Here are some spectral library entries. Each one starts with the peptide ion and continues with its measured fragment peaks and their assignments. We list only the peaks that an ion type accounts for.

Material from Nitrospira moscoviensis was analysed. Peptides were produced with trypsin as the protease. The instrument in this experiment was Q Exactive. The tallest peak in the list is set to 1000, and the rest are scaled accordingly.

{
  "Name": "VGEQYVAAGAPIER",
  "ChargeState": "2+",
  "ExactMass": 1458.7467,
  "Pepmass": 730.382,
  "peak_list": [[101.071, 128, "immonium Q"], [102.055, 91, "immonium E"], [129.065, 92, "int AG"], [129.102, 258, "a2"], [136.075, 253, "immonium Y"], [175.118, 623, "y1"], [187.070, 221, "int GE"], [240.096, 98, "int EQ-H2O"], [258.108, 181, "int EQ"], [286.138, 170, "b3"], [297.120, 88, "int GEQ-H2O"], [315.128, 178, "int GEQ"], [414.197, 102, "b4"], [497.273, 96, "y4-NH3"], [514.293, 193, "y4"], [577.258, 89, "b5"], [585.332, 88, "y5"], [642.355, 462, "y6"], [713.395, 369, "y7"], [784.427, 1000, "y8"], [883.490, 675, "y9"]]
}
Assignment confidence: probable

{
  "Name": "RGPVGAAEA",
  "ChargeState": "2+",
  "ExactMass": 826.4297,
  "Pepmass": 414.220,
  "peak_list": [[70.065, 196, "immonium P"], [72.081, 295, "immonium V"], [84.044, 364, "immonium E-H2O"], [90.055, 667, "y1"], [102.055, 1000, "immonium E"], [112.087, 57, "immonium R-NH3"], [115.086, 114, "int AA-CO"], [143.081, 73, "int AA"], [155.081, 96, "int GP"], [201.086, 971, "y2-H2O"], [219.096, 60, "y2"], [269.656, 61, "b6++"], [382.252, 70, "a4"], [410.248, 55, "b4"], [467.269, 297, "b5"], [510.311, 252, "a6"], [538.306, 575, "b6"], [581.348, 489, "a7"], [609.343, 467, "b7"], [710.385, 108, "a8"], [738.386, 104, "b8"]]
}
Assignment confidence: secure

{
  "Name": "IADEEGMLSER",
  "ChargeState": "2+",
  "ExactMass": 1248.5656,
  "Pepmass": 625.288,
  "peak_list": [[157.133, 1000, "a2"], [175.118, 373, "y1"], [185.128, 560, "b2"], [187.071, 219, "int AD"], [217.081, 207, "int SE"], [245.076, 271, "int DE"], [300.155, 302, "b3"], [304.160, 133, "y2"], [316.112, 97, "int ADE"], [391.192, 278, "y3"], [504.274, 307, "y4"], [635.315, 100, "y5"], [692.338, 863, "y6"], [803.371, 94, "y7-H2O"], [821.378, 498, "y7"], [932.408, 118, "y8-H2O"], [950.421, 375, "y8"], [1065.446, 717, "y9"], [1136.482, 418, "y10"]]
}
Assignment confidence: secure

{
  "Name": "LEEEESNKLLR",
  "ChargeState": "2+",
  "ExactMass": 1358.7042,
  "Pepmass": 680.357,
  "peak_list": [[102.055, 327, "immonium E"], [175.118, 546, "y1"], [215.137, 1000, "a2"], [231.096, 209, "int EE-CO"], [241.081, 349, "int EE-H2O"], [243.133, 453, "b2"], [259.090, 289, "int EE"], [401.286, 224, "y3"], [550.291, 274, "y9-H2O++"], [559.290, 338, "y9++"], [643.421, 219, "y5"], [730.450, 488, "y6"], [859.487, 569, "y7"], [988.527, 402, "y8"], [1117.565, 421, "y9"]]
}
Assignment confidence: secure